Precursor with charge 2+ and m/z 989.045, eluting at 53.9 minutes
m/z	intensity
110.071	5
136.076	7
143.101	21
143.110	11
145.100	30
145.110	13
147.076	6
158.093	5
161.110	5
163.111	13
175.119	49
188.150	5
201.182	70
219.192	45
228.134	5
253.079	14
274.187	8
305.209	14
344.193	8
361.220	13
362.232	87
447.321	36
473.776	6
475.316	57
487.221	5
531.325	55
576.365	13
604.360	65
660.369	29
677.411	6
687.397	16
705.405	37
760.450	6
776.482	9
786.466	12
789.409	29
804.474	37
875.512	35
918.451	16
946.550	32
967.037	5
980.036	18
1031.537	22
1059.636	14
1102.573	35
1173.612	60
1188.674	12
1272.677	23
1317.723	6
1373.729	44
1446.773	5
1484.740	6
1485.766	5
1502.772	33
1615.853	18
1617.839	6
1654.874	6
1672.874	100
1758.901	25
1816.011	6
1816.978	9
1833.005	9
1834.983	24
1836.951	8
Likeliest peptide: [+304.2054]-GLETVAALEEEGLSVR
Confidence: confident, 99%
PTMs: an iTRAQ 8-plex tag on the N-terminus | Molecular formula: C78[13C]7H145N22[15N]O30 | Neutral mass: 1976.075 Da | Order not shown by the fragments: G12-L13
Labelled peaks: y(1) = 175.119 | y(2) = 274.187 | y(3) = 361.220 | y(5) = 531.325 | y(6) = 660.369 | y(7) = 789.409 | y(8) = 918.451 | y(9) = 1031.537 | y(10) = 1102.573 | y(11) = 1173.612 | y(12) = 1272.677 | y(13) = 1373.729 | y(14) = 1502.772 | y(15) = 1615.853 | b(1) = 362.232 | b(2) = 475.316 | b(3) = 604.360 | b(4) = 705.405 | b(5) = 804.474 | b(6) = 875.512 | b(7) = 946.550 | b(8) = 1059.636 | b(9) = 1188.674 | b(10) = 1317.723 | b(11) = 1446.773 | y(1)-NH3 = 158.093 | y(3)-NH3 = 344.193 | b(4)-H2O = 687.397 | b(5)-H2O = 786.466 | b(12)-H2O = 1485.766 | a(2) = 447.321 | a(3) = 576.365 | a(4) = 677.411 | a(5) = 776.482 | parent-H2O^2 = 980.036

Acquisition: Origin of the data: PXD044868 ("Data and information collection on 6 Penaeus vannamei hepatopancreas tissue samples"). The sample was taken from Penaeus vannamei. The sample: material: hepatopancreas; treatment: white spot syndrome virus infection; time: 12 h post infection. Proteolysis was carried out with trypsin. Note that the instrument was Q Exactive HF.